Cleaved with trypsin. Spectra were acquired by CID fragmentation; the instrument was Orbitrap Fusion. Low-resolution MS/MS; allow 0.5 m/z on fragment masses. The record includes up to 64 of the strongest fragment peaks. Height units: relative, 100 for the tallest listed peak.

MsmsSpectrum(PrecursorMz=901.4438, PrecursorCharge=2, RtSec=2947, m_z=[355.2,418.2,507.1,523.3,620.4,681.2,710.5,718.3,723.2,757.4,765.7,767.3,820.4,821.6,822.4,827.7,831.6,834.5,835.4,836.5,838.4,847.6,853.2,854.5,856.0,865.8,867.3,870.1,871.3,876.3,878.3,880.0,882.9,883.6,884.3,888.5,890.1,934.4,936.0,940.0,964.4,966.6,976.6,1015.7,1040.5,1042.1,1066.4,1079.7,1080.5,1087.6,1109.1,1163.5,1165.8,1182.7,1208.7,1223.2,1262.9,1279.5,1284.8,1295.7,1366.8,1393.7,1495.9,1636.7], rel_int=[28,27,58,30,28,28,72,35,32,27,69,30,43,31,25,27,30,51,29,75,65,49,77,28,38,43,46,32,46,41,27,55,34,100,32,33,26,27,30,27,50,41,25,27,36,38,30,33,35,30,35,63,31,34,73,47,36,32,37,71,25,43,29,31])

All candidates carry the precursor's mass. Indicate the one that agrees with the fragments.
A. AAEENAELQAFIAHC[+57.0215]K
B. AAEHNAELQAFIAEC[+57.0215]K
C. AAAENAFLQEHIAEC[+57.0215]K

The answer is B, AAEHNAELQAFIAEC[+57.0215]K.

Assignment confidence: 99%
Peak identities:
b8: 836.5
y10: 1208.7
b12: 1295.7
y7: 838.4
y4: 507.1
b9: 964.4
y12: 1393.7
y8: 966.6
b11: 1182.7
y9: 1079.7
b7: 723.2
y11: 1279.5
y6: 767.3
b5: 523.3
b14: 1495.9
y5: 620.4
y3-H2O: 418.2
b13: 1366.8